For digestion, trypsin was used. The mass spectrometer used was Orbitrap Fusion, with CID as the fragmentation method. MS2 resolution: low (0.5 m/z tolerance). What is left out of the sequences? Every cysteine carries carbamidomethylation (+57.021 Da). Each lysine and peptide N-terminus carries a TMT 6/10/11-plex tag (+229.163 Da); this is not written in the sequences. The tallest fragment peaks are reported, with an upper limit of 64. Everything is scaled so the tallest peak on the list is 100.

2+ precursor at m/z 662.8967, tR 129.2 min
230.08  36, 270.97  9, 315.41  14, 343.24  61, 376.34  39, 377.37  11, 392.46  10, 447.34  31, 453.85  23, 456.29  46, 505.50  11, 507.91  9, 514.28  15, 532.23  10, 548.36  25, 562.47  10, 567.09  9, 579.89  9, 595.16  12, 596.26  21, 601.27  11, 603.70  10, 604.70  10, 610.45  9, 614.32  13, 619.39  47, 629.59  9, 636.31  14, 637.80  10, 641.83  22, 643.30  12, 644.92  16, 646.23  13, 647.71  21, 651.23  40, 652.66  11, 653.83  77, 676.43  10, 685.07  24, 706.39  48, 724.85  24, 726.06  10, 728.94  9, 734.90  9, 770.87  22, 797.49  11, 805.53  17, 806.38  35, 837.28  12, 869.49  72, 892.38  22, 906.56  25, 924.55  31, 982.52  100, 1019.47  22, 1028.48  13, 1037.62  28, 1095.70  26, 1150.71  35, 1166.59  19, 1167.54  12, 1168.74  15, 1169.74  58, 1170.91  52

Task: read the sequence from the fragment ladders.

For the precursor at m/z 662.8967 in charge state 2+, the neutral mass is 1323.779 Da.

y ladder as read from the C-terminus, with water plus a proton (19.018) as the base:
y(n) 706.39: +687.37 = a gap that this step does not resolve
y(n) 869.49: +163.10 = Y
y(n) 982.52: +113.03 = L/I
Between the last y ion and the whole peptide (MH+): 342.27 = L/I with the terminal +229.16

b ladder as read from the N-terminus, with a proton (1.007) as the base:
b1 343.24: +342.23 = L/I with the terminal +229.16
b2 456.29: +113.05 = L/I
b(n) 924.55: +468.26 = a gap that this step does not resolve
b(n) 1037.62: +113.07 = L/I
b(n) 1150.71: +113.09 = L/I
Taking water and the last b ion from MH+ leaves 156.07 = R

Joining the ladders at b 924.55 and y 706.39: 305.15 = a gap that this step does not resolve

These steps get as far as LLY[gap 305.15]LLR, leaving the gaps open. Each L may be isoleucine.

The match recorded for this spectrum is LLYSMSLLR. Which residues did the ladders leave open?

- SMS: calculated 305.105, observed 305.15
Peptide mass: 1323.779 Da (calculated).

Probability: 99%
Matched peaks: 982.52 = y8 | 653.83 = prec-H2O 2+ | 869.49 = y7 | 343.24 = b1 | 706.39 = y6 | 619.39 = y5 or b3 | 456.29 = b2 | 1150.71 = b8 | 924.55 = b6 | 1037.62 = b7 | 906.56 = b6-H2O